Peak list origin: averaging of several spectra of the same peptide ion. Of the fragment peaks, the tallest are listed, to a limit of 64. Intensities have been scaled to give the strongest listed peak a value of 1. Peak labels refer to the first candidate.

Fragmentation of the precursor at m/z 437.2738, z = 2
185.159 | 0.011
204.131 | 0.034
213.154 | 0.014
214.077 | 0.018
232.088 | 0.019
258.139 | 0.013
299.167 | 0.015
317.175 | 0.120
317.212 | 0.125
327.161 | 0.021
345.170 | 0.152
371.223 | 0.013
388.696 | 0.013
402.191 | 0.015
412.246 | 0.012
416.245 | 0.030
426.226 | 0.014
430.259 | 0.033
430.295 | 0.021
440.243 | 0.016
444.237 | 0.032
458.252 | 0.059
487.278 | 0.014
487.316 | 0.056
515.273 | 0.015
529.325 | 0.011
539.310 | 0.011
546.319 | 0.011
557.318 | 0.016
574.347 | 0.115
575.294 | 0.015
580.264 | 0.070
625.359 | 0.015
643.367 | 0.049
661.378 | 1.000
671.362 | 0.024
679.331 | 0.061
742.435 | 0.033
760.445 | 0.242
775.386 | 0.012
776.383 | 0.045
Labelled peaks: 185.16 a2, 204.13 y2, 213.15 b2, 214.08 int SSG-H2O, 232.09 int SSG, 258.14 int SGI, 317.21 y3, 345.17 int SSGI, 371.22 int SGII, 416.25 a5, 426.23 b5-H2O, 430.30 y4, 444.24 b5, 487.32 y5, 529.33 a6, 539.31 b6-H2O, 557.32 b6, 574.35 y6, 643.37 y7-H2O, 661.38 y7, 742.44 y8-H2O, 760.45 y8
Peptide matches:
1. LVSSGIIGK, almost certain, 99%
PTMs: none

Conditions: The origin of the sample is Zea mays. Fragmentation was done with CID.